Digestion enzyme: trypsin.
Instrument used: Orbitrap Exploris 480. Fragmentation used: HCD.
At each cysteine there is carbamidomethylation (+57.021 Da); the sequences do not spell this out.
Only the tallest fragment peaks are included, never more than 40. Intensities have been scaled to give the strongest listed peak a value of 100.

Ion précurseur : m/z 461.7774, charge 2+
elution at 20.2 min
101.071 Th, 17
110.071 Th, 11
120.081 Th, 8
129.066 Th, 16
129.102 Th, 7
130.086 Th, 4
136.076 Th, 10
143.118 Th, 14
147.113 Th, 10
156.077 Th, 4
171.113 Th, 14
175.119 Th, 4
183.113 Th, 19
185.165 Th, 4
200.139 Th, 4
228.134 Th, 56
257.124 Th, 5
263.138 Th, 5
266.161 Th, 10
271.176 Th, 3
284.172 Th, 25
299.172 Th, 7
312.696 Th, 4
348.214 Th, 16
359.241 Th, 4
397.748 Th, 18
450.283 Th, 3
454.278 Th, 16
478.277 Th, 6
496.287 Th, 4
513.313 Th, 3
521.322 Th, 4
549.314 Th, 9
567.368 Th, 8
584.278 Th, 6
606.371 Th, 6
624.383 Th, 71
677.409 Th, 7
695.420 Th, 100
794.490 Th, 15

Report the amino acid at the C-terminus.
Lysine, i.e. K.

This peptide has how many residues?
A total of 10 residues.

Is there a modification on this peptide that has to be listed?
None.

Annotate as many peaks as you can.
a2	101.071
immonium H	110.071
b2	129.066
y1-H2O	129.102
y1-NH3	130.086
int AV-CO	143.118
y1	147.113
int AV	171.113
a3	200.139
b3	228.134
y2-H2O	266.161
a4	271.176
y2	284.172
b4	299.172
y6++	312.696
y7++	348.214
y8++	397.748
y4	454.278
y6	624.383
y7	695.420
y8	794.490

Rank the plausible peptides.
GAVAGLGLHK
Est. probability: 0.99
Next best: n/a

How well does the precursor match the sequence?
Calc. m/z 461.7771, error +0.7 ppm.

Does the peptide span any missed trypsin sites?
Missed cleavages: none.

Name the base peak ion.
The peak at m/z 695.420 is assigned to y7, which represents the last 7 residues (AGLGLHK), charge 1+.

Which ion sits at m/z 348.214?
That's y7++ at m/z 348.214, in other words the last 7 residues (AGLGLHK), charge 2+.